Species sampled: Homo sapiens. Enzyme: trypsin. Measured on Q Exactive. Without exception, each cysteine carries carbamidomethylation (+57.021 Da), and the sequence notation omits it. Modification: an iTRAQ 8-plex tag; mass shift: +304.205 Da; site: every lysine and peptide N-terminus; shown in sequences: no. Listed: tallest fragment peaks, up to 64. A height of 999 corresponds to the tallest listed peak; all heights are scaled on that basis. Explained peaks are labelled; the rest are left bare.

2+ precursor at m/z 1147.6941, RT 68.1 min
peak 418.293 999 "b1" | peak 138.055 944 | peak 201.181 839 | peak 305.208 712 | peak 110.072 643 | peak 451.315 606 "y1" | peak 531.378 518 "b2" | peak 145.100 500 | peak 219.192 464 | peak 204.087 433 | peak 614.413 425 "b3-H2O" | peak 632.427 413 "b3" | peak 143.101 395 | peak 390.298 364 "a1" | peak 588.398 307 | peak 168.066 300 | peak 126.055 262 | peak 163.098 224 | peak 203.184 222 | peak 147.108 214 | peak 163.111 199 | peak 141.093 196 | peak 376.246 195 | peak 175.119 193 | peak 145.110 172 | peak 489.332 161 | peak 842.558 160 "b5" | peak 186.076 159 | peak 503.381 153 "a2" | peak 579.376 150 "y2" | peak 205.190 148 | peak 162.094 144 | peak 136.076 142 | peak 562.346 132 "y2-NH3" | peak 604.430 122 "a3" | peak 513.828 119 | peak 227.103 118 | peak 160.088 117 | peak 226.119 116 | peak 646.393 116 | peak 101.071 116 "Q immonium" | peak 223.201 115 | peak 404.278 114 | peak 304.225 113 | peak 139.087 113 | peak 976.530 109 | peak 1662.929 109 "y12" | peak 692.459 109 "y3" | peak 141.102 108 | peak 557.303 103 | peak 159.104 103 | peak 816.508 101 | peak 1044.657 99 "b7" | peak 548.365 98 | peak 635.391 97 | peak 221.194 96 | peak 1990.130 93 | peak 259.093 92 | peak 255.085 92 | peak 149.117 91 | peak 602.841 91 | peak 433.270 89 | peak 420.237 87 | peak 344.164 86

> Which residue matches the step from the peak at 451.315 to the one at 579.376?
Observed 128.061, residue mass 128.059, matched to glutamine (Q).

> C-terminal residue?
Residue: lysine (K).

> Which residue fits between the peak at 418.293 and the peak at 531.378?
Gap 113.085: leucine or isoleucine (L/I), residue mass 113.084.

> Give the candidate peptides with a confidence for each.
LLTPITTLTSEQIQK
Estimated confidence: high, 99%
Other contenders: none in contention